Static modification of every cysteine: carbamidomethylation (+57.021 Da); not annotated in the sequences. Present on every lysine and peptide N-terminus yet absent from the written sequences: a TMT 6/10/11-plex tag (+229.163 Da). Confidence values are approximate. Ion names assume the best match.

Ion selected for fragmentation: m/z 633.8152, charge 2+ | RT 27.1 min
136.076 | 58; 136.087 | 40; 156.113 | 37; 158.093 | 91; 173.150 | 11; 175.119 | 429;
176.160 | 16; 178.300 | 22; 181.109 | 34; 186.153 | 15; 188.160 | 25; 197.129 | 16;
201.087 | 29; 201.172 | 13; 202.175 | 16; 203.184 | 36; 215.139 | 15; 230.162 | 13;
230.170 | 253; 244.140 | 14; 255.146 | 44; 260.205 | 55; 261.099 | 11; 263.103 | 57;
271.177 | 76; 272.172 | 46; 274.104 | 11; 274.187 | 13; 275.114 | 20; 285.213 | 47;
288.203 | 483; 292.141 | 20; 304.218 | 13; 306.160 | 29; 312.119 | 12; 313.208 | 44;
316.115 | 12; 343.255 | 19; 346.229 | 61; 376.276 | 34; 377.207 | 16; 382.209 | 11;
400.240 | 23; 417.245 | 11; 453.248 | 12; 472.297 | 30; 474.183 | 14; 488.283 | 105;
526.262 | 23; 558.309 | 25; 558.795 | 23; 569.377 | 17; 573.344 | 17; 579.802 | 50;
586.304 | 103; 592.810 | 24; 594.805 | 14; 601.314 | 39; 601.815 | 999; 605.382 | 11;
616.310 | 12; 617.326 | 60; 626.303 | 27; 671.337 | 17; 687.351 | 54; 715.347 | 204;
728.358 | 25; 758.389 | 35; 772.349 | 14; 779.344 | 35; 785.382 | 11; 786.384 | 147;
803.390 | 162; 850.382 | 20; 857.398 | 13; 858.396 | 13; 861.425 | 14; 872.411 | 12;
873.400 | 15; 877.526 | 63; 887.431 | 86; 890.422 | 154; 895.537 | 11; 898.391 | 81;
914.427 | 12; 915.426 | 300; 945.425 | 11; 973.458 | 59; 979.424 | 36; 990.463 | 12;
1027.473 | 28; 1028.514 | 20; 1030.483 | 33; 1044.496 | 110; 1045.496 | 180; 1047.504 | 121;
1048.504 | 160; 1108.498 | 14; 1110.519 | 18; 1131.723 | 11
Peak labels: y1-NH3 158.093, y1 175.119, tag ion 230.170, y2-NH3 271.177, internal SGE 274.104, y2 288.203, internal GEE 316.115, b1 377.207, b2-CH4SO 400.240, y3 417.245, y4 488.283, b4-CH4SO 586.304, parent-CH4SO 2+ 601.815, y5 617.326, b5-CH4SO 715.347, y6-H2O 728.358, b5 779.344, y7-H2O 785.382, b6-CH4SO 786.384, y7 803.390, b6 850.382, y8-H2O 872.411, y8-NH3 873.400, y8 890.422, b7-CH4SO 915.426, b7 979.424, b8-CH4SO 1028.514
Best hit: M[Oxidation]SGEEAEIR
Posterior probability: 0.99
Calculated mass: 1265.6125 Da
Precursor mass error: +2.7 ppm
Explained intensity: 61%
Bonds covered: 7 of 8
From protein: ATP-dependent RNA helicase A (Dhx9, O70133)
Residues: 932-940
Taxon: Mus musculus
Order taken from the database: G3-E4

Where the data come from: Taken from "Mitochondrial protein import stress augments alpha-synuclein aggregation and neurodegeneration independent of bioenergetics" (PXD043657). Species of origin: Mus musculus. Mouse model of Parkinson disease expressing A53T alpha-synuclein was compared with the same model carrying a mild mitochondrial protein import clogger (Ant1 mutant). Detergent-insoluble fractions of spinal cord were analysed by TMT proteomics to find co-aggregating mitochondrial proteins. Experimental condition: material: spinal cord, Triton X-100 insoluble fraction; extract: 0.5% Triton X-100 insoluble fraction. Proteolytic enzyme: trypsin. Instrument of acquisition: Orbitrap Fusion Lumos.